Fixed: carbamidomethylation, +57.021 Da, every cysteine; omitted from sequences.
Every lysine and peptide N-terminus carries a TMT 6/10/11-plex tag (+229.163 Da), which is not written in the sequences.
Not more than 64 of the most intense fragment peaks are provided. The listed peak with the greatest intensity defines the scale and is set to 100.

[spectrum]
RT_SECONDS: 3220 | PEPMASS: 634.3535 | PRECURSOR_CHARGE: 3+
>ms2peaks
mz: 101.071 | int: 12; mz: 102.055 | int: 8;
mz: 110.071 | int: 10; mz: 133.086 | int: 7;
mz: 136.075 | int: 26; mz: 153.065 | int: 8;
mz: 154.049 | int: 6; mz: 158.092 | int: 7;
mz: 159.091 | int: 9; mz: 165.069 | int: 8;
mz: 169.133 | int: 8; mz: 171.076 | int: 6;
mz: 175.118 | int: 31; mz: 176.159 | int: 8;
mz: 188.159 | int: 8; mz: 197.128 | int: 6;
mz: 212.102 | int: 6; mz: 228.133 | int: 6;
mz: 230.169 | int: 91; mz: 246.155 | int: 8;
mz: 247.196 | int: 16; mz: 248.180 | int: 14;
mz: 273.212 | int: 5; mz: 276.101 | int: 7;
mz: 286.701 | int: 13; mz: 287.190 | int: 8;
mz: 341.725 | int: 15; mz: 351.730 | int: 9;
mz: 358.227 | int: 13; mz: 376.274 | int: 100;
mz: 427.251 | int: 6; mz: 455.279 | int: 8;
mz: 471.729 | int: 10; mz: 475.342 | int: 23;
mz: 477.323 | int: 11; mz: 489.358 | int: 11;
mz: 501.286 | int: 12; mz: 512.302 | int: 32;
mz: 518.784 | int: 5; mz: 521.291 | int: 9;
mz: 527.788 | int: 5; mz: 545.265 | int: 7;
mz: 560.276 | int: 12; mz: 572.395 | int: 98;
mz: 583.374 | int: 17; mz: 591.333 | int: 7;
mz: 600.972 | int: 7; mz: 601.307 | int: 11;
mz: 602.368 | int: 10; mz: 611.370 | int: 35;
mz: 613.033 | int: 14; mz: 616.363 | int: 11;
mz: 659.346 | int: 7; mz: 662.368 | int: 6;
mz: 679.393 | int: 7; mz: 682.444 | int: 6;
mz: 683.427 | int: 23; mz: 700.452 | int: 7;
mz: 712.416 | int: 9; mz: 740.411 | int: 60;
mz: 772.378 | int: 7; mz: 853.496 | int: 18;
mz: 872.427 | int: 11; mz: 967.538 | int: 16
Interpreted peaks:
376.274	y1 +K
475.342	y2 +V
572.395	y3 +P
286.701	y3(2+)
700.452	y4 +Q
287.190	b1 +G
455.279	b3 +PA
512.302	b4 +G
611.370	b5 +V
740.411	b6 +E
853.496	b7 +L
967.538	b8 +N
682.444	y4-H2O
683.427	y4-NH3
583.374	a5
712.416	a6
169.133	internal PV-CO
197.128	internal PV
228.133	internal LN
276.101	internal M(+15.99)Q
101.071	Imm-Q
102.055	Imm-E
230.169	cleaved tag
Likeliest peptide: GPAGVELNSM(+15.99)QPVK (secure, 99%)
PTMs: oxidation on M10
Molecular formula: C77[13C]8H143N19[15N]2O25S
Precursor error: -5.6 ppm
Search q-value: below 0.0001
Taxon: Mus musculus
Measured neutral mass: 1900.039 Da
Stretches of unproven order: P2-A3, S9-M10

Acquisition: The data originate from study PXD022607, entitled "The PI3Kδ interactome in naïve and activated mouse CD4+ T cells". Species: Mus musculus. The sample: material: CD4+ T cell blasts; extract: streptavidin affinity purification; mixed: p110δ-AviTag vs control pull-down, unstimulated vs TCR-stimulated. The proteins underwent trypsin digestion. For these measurements the instrument was Q Exactive Plus and fragmentation was done by HCD.